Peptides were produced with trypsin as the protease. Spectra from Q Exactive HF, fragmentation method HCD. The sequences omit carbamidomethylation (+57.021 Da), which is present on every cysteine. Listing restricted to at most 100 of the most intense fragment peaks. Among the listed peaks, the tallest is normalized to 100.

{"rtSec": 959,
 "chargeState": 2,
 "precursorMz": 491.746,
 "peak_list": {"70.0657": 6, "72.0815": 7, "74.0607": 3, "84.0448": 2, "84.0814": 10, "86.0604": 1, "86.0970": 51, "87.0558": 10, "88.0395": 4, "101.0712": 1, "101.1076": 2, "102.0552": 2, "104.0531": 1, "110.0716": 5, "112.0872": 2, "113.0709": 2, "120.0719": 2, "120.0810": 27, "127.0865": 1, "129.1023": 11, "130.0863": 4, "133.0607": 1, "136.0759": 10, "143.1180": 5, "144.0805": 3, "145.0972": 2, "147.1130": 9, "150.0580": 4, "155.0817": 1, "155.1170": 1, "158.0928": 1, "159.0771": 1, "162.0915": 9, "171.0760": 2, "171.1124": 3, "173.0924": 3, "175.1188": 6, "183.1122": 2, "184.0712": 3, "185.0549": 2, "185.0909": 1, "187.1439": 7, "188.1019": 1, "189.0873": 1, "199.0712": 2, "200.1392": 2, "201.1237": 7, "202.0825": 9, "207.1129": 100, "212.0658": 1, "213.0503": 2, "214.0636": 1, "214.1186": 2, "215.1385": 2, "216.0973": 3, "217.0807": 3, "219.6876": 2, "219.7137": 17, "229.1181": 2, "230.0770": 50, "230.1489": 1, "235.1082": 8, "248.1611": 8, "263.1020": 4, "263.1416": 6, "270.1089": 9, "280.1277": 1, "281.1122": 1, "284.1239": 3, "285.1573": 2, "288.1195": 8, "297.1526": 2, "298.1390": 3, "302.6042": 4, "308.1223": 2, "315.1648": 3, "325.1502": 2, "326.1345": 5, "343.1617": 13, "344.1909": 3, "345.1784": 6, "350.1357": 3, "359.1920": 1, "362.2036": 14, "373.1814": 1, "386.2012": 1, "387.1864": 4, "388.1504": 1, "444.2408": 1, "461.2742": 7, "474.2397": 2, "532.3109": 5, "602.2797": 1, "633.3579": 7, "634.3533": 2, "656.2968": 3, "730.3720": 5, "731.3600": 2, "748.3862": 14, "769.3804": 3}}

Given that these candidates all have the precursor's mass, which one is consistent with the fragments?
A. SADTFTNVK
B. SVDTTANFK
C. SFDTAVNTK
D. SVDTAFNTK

SFDTAVNTK, option C. Count of matched b and y ions: 3 for A, 1 for B, 9 for C and 3 for D.

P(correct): 99%
Annotation: y1 = 147.11, y2 = 248.16, y3 = 362.20, y4 = 461.27, y5 = 532.31, y6 = 633.36, y7 = 748.39, b2 = 235.11, b3 = 350.14, y1-H2O = 129.10, y1-NH3 = 130.09, y2-H2O = 230.15, y3-H2O = 344.19, y3-NH3 = 345.18, y7-H2O = 730.37, y7-NH3 = 731.36, a2 = 207.11, int DTA-H2O = 270.11, int AVN = 285.16, int DTA = 288.12, int VNT = 315.16, int TAVN = 386.20, int DTAV = 387.19, immonium V = 72.08, immonium T = 74.06, immonium K-NH3 = 84.08, immonium N = 87.06, immonium D = 88.04, immonium K = 101.11, immonium F = 120.08